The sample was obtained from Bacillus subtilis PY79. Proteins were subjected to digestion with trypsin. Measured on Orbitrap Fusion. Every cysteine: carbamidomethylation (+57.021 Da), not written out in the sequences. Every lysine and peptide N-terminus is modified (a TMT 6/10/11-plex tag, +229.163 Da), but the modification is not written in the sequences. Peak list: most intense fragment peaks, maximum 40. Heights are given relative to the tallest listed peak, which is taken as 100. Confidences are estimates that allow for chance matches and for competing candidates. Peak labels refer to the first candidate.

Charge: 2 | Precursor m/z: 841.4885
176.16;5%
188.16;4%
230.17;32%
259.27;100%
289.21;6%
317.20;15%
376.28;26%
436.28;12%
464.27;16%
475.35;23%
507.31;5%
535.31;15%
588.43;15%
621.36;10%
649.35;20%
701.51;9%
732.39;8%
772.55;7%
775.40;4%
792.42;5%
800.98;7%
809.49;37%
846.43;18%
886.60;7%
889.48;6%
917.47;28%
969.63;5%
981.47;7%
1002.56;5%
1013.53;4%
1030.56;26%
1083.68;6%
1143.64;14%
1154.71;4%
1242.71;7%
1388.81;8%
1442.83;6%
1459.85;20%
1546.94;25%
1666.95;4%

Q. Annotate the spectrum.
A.
376.28,y1
475.35,y2
588.43,y3
701.51,y4
772.55,y5
886.60,y6
317.20,b1
464.27,b2
535.31,b3
649.35,b4
981.47,b7
969.63,y7-64
1083.68,y8-64
1154.71,y9-64
732.39,b5-64
846.43,b6-64
917.47,b7-64
1030.56,b8-64
1143.64,b9-64
1242.71,b10-64
289.21,a1
436.28,a2
507.31,a3
621.36,a4
809.49,parent-64^2+
230.17,whole tag

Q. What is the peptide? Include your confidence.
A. SFANM(ox)NALIVK
Estimated confidence: confident

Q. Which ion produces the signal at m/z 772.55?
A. You are looking at y5 at m/z 772.55, which corresponds to the last 5 residues (ALIVK), charge 1+.

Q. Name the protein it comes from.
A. Glycine--tRNA ligase beta subunit (glyS, P54381), residues 669 to 679.